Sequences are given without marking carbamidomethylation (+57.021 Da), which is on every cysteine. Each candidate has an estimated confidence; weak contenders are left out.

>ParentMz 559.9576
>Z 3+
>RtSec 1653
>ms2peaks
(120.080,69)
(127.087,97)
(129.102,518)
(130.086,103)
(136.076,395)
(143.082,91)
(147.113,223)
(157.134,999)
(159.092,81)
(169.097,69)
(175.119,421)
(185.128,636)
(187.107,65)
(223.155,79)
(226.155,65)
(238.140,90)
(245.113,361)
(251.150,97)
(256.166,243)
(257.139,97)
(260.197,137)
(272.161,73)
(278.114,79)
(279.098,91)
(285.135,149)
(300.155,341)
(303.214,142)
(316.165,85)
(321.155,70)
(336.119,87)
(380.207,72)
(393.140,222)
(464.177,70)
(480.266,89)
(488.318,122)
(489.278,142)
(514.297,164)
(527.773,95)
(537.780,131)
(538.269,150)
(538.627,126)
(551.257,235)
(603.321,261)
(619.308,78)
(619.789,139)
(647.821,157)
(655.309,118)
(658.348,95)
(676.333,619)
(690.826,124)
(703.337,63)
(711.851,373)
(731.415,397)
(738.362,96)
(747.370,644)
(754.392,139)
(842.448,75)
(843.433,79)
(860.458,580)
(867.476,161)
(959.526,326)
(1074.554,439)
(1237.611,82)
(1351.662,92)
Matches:
1) ALAAGGYDVEKNNSRI (99%)
Modifications: none
Formula: C71H116N22O25
Cleavages seen: 11 of 15
Neutral mass: 1676.851 Da
Residues the ladder does not order: A1-L2, N13-I16
Fragment assignments: {"489.278": "y4", "603.321": "y5", "731.415": "y6", "860.458": "y7", "959.526": "y8", "480.266": "y8(2+)", "1074.554": "y9", "537.780": "y9(2+)", "1237.611": "y10", "619.308": "y10(2+)", "647.821": "y11(2+)", "1351.662": "y12", "676.333": "y12(2+)", "711.851": "y13(2+)", "747.370": "y14(2+)", "185.128": "b2", "256.166": "b3", "538.269": "b11(2+)", "842.448": "y7-H2O", "843.433": "y7-NH3", "703.337": "y13-NH3(2+)", "738.362": "y14-H2O(2+)", "157.134": "a2", "143.082": "int AA", "278.114": "int GGY", "279.098": "int YD", "336.119": "int GYD", "393.140": "int GGYD", "136.076": "immonium Y"}

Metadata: Organism of origin: Homo sapiens. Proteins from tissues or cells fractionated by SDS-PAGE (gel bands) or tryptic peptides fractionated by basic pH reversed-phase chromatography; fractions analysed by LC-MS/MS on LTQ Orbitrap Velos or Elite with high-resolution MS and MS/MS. Sample details: clinical group: histologically normal; time: adult; material: natural killer cells; extract: basic reversed-phase peptide fractionation; method: basic reversed-phase fractionation, LTQ Orbitrap Elite; fraction: 21. For these spectra the fragmentation method was HCD.